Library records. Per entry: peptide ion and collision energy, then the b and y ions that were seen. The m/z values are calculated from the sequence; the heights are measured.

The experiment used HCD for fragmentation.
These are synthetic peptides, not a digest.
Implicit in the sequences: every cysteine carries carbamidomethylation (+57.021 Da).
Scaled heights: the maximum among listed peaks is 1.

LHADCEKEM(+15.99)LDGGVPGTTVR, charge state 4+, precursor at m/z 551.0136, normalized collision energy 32
175.12 [0.050] "y(1)"
238.65 [0.005] "y(4)(2+)"
251.15 [0.228] "b(2)"
274.19 [0.011] "y(2)"
315.68 [1.000] "y(6)(2+)"
322.19 [0.067] "b(3)"
375.24 [0.044] "y(3)"
377.49 [0.006] "b(9)(3+)"
437.21 [0.035] "b(4)"
472.54 [0.008] "b(12)(3+)"
476.28 [0.107] "y(4)"
492.22 [0.012] "b(8)(2+)"
533.30 [0.420] "y(5)"
565.73 [0.057] "b(9)(2+)"
597.24 [0.027] "b(5)"
622.28 [0.028] "b(10)(2+)"
630.36 [0.699] "y(6)"
679.79 [0.054] "b(11)(2+)"
708.30 [0.021] "b(12)(2+)"
726.29 [0.054] "b(6)"
736.81 [0.142] "b(13)(2+)"
786.35 [0.032] "b(14)(2+)"
854.38 [0.013] "b(7)"
983.43 [0.010] "b(8)"

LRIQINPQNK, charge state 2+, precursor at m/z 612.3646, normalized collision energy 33
147.11 [0.197] "y(1)"
261.16 [0.268] "y(2)"
270.19 [0.035] "b(2)"
369.73 [0.102] "b(6)(2+)"
383.28 [0.019] "b(3)"
418.26 [0.030] "b(7)(2+)"
486.27 [0.248] "y(4)"
511.34 [0.170] "b(4)"
600.31 [0.049] "y(5)"
624.42 [0.207] "b(5)"
738.46 [1.000] "b(6)"
835.51 [0.038] "b(7)"
841.45 [0.025] "y(7)"
954.54 [0.027] "y(8)"
963.57 [0.323] "b(8)"
1077.62 [0.115] "b(9)"

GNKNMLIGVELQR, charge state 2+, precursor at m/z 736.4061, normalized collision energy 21
175.12 [0.044] "y(1)"
300.17 [0.101] "b(3)"
303.18 [0.058] "y(2)"
414.21 [0.088] "b(4)"
416.26 [0.074] "y(3)"
545.25 [0.104] "b(5)"
545.30 [0.173] "y(4)"
644.37 [0.114] "y(5)"
650.87 [0.270] "y(11)(2+)"
658.33 [0.268] "b(6)"
701.39 [1.000] "y(6)"
707.90 [0.047] "y(12)(2+)"
771.42 [0.543] "b(7)"
814.48 [0.474] "y(7)"
828.44 [0.075] "b(8)"
927.56 [0.405] "y(8)"
1056.55 [0.064] "b(10)"
1058.60 [0.216] "y(9)"
1172.65 [0.342] "y(10)"
1297.69 [0.060] "b(12)"